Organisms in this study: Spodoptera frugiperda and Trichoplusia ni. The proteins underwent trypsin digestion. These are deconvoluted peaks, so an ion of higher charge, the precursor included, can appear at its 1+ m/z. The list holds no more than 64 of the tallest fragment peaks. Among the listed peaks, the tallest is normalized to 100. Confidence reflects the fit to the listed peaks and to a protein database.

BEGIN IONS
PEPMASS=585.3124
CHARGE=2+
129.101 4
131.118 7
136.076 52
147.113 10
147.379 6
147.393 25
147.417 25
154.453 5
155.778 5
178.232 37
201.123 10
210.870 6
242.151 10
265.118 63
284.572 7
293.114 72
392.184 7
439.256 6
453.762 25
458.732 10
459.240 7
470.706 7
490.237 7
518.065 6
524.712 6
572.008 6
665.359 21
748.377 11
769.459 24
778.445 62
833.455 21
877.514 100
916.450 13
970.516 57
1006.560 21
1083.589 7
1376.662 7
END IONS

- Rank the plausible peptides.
  YEVLDFQKK - high

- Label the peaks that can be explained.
  y1 147.113
y5 665.359
y6 778.445
y7 877.514
y7²⁺ 439.256
y8 1006.560
b2 293.114
b3 392.184
y1-H2O 129.101
a2 265.118
Y immonium 136.076